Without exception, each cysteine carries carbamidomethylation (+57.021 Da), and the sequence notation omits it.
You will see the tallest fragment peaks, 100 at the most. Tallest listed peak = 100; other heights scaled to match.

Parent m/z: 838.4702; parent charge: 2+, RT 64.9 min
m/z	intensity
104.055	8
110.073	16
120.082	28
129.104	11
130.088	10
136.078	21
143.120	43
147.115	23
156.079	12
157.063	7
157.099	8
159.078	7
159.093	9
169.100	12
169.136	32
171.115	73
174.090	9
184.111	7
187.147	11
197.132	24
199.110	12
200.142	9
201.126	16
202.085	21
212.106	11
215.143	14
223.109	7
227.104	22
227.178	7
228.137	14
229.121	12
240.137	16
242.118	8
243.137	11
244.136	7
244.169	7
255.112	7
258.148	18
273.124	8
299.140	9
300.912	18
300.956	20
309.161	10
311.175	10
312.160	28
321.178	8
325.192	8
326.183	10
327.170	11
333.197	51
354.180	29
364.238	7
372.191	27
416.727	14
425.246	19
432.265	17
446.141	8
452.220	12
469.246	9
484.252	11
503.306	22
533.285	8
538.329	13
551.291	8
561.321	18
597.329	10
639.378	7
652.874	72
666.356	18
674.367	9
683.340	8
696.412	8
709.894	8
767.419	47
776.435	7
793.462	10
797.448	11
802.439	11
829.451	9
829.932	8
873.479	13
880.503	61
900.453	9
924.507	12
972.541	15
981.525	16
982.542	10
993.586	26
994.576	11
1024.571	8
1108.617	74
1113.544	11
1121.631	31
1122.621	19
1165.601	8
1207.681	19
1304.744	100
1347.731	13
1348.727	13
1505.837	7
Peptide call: VASNPVDILTYAVWK [99%]
Modifications: none
Chemical formula: C79H122N18O22
Calculated monoisotopic mass: 1674.8981 Da
Error: +16.5 ppm
Share of listed intensity explained: 64%
Cleavages seen: 12 of 14
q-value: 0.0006
Organism: Carnobacterium maltaromaticum
Precursor neutral mass: 1674.926 Da
Peptide ends: one end was not made by the enzyme
Peak labels:
mz,ion
147.115,y1
333.197,y2
432.265,y3
503.306,y4
767.419,y6
880.503,y7
993.586,y8
1108.617,y9
1207.681,y10
1304.744,y11
652.874,y11++
709.894,y12++
1505.837,y13
171.115,b2
258.148,b3
372.191,b4
469.246,b5
683.340,b7
129.104,y1-H2O
130.088,y1-NH3
240.137,b3-H2O
354.180,b4-H2O
452.220,b5-NH3
551.291,b6-NH3
143.120,a2
829.451,precursor-H2O++
159.078,internal-AS
169.136,internal-PV-CO
174.090,internal-SN-CO
184.111,internal-NP-CO
187.147,internal-LT-CO
197.132,internal-PV
201.126,internal-DI-CO
202.085,internal-SN
212.106,internal-NP
215.143,internal-LT
227.178,internal-IL
229.121,internal-DI
255.112,internal-ASN-H2O
273.124,internal-ASN
299.140,internal-SNP
311.175,internal-NPV
312.160,internal-PVD
425.246,internal-PVDI
538.329,internal-PVDIL
639.378,internal-PVDILT
136.078,Y immonium
159.093,W immonium

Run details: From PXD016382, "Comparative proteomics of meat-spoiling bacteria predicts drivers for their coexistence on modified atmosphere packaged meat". Recorded for this sample: material: bacterial cells; medium: meat simulation medium; time: exponential growth phase. The peptides result from digestion with trypsin. Peptides were fragmented with HCD and the spectra were recorded on Q Exactive HF-X.